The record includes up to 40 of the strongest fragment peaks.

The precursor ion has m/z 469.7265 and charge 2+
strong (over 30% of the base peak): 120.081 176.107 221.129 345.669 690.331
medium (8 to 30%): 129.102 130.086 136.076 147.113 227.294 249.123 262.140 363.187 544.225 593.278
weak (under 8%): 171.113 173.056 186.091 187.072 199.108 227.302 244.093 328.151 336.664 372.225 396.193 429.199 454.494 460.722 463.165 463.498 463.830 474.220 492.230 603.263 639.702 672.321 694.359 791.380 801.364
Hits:
1. FTPTETN[Deamidated]K (99%)
PTMs: deamidation on N7; Calculated mass: 937.4393 Da; Precursor mass error: -0.9 ppm; Intensity explained: 75%; Backbone bonds with an ion: 7 of 7; Protein: Complement component C9 (C9, P02748); Residues: 243-250; Species: Homo sapiens
Assigned peaks: 120.081 [Imm-F] | 129.102 [y1-H2O+] | 130.086 [y1-NH3+] | 147.113 [y1+] | 171.113 [TP-CO internal] | 199.108 [TP internal] | 221.129 [a2+] | 249.123 [b2+] | 262.140 [y2+] | 328.151 [PTE internal] | 336.664 [y6-H2O++] | 345.669 [y6++] | 363.187 [y3+] | 396.193 [y7++] | 429.199 [TPTE internal] | 460.722 [precursor-H2O++] | 474.220 [y4-H2O+] | 492.230 [y4+] | 544.225 [PTETN[Deamidated] internal] | 593.278 [y5+] | 672.321 [y6-H2O+] | 690.331 [y6+] | 791.380 [y7+]

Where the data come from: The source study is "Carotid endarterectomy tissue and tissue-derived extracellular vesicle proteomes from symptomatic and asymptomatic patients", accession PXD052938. The sample was sourced from Homo sapiens. The enzyme used for digestion was trypsin. Mass spectrometer Orbitrap Exploris 480, fragmentation HCD.